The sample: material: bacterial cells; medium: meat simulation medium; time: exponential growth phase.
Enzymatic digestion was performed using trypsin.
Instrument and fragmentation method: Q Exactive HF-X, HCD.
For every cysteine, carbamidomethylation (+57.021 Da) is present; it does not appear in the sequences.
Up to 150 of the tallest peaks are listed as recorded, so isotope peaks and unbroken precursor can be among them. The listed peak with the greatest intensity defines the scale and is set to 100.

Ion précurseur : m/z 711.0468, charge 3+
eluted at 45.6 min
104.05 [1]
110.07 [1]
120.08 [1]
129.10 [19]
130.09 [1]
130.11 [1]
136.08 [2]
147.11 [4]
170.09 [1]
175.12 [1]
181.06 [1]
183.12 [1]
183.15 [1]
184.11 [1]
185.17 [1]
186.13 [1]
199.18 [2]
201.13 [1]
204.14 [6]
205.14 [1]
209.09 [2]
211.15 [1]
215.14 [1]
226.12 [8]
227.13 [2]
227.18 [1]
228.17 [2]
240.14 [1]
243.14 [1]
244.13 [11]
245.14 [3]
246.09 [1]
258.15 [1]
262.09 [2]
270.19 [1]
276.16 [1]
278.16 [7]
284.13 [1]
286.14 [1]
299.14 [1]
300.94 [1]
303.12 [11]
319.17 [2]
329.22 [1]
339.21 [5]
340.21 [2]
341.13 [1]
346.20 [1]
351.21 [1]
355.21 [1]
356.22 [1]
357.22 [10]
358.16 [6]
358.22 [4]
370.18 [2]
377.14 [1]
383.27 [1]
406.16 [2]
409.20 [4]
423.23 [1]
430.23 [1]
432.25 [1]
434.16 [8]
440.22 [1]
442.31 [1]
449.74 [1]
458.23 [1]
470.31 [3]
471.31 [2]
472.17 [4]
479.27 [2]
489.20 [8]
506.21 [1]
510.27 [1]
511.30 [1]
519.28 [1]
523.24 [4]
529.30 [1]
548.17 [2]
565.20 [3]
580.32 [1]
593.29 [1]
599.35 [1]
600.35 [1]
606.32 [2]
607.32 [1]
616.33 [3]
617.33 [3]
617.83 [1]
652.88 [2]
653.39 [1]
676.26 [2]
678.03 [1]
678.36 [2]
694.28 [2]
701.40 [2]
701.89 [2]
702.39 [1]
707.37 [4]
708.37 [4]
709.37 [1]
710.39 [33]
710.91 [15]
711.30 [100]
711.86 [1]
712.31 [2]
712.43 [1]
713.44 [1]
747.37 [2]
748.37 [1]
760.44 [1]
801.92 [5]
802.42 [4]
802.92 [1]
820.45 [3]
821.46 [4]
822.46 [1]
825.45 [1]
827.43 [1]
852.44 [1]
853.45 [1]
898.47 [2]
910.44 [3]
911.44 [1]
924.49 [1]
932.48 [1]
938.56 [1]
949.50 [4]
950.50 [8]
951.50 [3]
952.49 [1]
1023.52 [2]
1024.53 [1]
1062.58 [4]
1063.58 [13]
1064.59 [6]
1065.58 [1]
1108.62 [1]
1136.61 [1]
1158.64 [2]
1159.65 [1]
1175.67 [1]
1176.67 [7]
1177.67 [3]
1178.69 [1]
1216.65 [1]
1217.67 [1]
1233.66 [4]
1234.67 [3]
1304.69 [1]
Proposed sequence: VKEATPSNAPILYMHGAFGK - 99%
Calculated monoisotopic mass: 2130.0932 Da; Precursor mass error: +11.9 ppm; Share of listed intensity explained: 25%; Bonds covered: 16 of 19; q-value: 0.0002
Assignments:
129.10,y1-H2O
357.22,b3
489.20,internal YMHG
204.14,y2
801.92,y15(2+)
339.21,b3-H2O
1233.66,y11
358.22,b3 iso1
147.11,y1
802.42,y15(2+) iso1
910.44,y8
1234.67,y11 iso1
617.33,y11(2+)
616.33,y6
1023.52,y9
136.08,imm(Y)
370.18,internal PSNA
747.37,y7
228.17,b2
898.47,b9
479.27,y5
678.36,y19(3+) iso1
329.22,a3
130.11,y1-H2O iso1
952.49,y18(2+)
299.14,internal PSN
827.43,b8
911.44,y8 iso1
529.30,b5
130.09,y1-NH3
104.05,imm(M)
286.14,internal TPS
852.44,y16(2+)
110.07,imm(H)
120.08,imm(F)
617.83,y11(2+) iso1
240.14,y5(2+)
449.74,b9(2+)
205.14,y2 iso1
802.92,y15(2+) iso2
678.03,y19(3+)
211.15,b2-NH3
351.21,y3
1108.62,b11
1136.61,y10
511.30,b5-H2O
430.23,internal KEAT
186.13,y2-H2O
748.37,y7 iso1
1304.69,y12